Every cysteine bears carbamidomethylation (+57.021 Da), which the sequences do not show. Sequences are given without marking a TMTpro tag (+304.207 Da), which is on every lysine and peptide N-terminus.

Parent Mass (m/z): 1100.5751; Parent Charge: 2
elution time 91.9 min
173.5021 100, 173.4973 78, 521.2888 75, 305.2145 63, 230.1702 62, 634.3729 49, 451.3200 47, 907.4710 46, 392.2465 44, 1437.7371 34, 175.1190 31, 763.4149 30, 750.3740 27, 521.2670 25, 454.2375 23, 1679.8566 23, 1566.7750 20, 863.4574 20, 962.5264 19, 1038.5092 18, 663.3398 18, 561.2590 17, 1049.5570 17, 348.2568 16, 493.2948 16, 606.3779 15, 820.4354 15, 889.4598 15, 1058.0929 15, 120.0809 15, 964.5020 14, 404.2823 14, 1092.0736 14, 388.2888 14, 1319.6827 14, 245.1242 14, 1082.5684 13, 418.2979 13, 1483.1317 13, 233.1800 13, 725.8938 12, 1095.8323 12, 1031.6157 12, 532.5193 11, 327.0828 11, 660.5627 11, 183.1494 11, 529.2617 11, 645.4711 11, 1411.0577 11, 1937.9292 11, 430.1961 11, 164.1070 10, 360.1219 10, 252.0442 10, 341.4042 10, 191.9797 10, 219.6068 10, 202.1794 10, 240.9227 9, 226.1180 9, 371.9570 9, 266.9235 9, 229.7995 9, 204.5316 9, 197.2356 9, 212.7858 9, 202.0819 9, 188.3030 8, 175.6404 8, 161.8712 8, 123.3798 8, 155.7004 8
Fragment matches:
y1 +R: 175.1190
y5: 521.2670
y7 +AA: 663.3398
y8 +S: 750.3740
y9 +L: 863.4574
y10 +V: 962.5264
y11 +S: 1049.5570
y15: 1437.7371
y16 +E: 1566.7750
b1 +S: 392.2465
b2 +E: 521.2888
b3 +L: 634.3729
b4 +E: 763.4149
b5 +G: 820.4354
b6 +S: 907.4710
b7 +M: 1038.5092
y2-17: 245.1242
b6-18: 889.4598
b10-18: 1319.6827
a2: 493.2948
a3: 606.3779
intact tag: 305.2145
Sequence: SELEGSMLSVLSAASTASR
Match confidence: confident
Not ruled out: none
Modifications: only the fixed ones; Formula: C85[13C]7H159N23[15N]2O34S; Calculated monoisotopic mass: 2199.1378 Da; Mass error: -1.0 ppm; Bonds covered: 14 of 18; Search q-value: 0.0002; Neutral mass: 2199.136 Da

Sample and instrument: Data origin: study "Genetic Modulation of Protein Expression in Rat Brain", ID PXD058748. The sample was prepared from Rattus norvegicus. Experimental condition: material: whole brain. The peptides result from digestion with trypsin. For these measurements the instrument was Orbitrap Fusion and fragmentation was done by HCD.